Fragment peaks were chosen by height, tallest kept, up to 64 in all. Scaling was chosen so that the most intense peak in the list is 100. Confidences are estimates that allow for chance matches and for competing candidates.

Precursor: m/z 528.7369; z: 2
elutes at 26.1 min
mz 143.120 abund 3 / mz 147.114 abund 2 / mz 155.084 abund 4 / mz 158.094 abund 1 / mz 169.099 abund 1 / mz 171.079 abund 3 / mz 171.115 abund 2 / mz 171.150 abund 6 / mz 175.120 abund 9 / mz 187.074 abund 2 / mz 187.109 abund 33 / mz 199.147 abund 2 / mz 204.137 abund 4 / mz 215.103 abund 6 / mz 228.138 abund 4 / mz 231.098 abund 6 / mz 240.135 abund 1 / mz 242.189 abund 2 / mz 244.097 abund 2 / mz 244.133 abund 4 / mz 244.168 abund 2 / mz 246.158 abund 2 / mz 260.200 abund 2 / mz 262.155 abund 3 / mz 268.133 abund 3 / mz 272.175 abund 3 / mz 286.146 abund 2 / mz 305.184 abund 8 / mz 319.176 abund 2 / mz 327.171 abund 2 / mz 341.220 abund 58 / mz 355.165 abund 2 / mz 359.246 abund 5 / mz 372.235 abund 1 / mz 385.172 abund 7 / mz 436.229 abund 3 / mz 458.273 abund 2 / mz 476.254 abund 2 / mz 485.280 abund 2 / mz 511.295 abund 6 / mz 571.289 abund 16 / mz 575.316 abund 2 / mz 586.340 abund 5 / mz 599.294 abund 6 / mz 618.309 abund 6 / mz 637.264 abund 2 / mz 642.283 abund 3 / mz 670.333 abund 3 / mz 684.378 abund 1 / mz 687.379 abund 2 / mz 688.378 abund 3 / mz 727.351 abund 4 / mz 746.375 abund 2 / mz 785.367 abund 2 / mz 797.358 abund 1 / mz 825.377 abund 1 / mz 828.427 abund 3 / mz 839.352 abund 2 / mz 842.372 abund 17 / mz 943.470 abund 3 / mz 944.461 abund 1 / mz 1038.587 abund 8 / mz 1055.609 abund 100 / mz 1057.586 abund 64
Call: DVDGAYMTK(cam)
Confidence: 70%
Neutral mass: 1055.459 Da
Fragment assignments:
187.109: a2
204.137: y1
215.103: b2
305.184: y2
436.229: y3
599.294: y4
670.333: y5
727.351: y6
842.372: y7

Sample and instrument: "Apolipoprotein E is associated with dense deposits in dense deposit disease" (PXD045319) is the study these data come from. Species of origin: Homo sapiens. Conditions of this sample: material: laser-microdissected glomeruli (FFPE kidney biopsy); clinical group: dense deposit disease. The proteins were cleaved with trypsin.